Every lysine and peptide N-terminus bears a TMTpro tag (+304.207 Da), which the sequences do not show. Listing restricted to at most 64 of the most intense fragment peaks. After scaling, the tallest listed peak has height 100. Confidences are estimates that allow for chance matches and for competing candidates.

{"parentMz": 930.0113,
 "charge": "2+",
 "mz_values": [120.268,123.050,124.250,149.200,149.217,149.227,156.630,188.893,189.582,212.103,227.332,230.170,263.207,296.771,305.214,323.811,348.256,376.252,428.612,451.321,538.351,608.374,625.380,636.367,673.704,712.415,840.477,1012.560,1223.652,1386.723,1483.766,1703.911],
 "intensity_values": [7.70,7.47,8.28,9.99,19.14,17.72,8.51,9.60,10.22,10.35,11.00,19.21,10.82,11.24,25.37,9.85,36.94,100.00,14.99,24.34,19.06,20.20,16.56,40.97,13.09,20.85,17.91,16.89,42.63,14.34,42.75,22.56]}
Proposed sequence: APYPNTAQSSSK
How sure: 99%
Other possibilities: none in contention
Calculated monoisotopic mass: 1858.0082 Da
Error: -0.1 ppm
Bond coverage: 9 of 11
Protein's organism: Mus musculus
Measured neutral mass: 1858.008 Da
Assignments: 451.321 y1, 538.351 y2, 625.380 y3, 712.415 y4, 840.477 y5, 1012.560 y7, 1223.652 y9, 1386.723 y10, 1483.766 y11, 376.252 b1, 636.367 b3, 348.256 a1, 608.374 a3, 212.103 int PN, 305.214 cleaved tag

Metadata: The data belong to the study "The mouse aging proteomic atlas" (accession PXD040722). Derived from Mus musculus. Experimental condition: strain: C57BL/6J; genotype: wild type; mixed in run: ages 6, 15, 24 and 30 months. Proteins were proteolysed with trypsin. What were the spectra measured on? Orbitrap Fusion Lumos.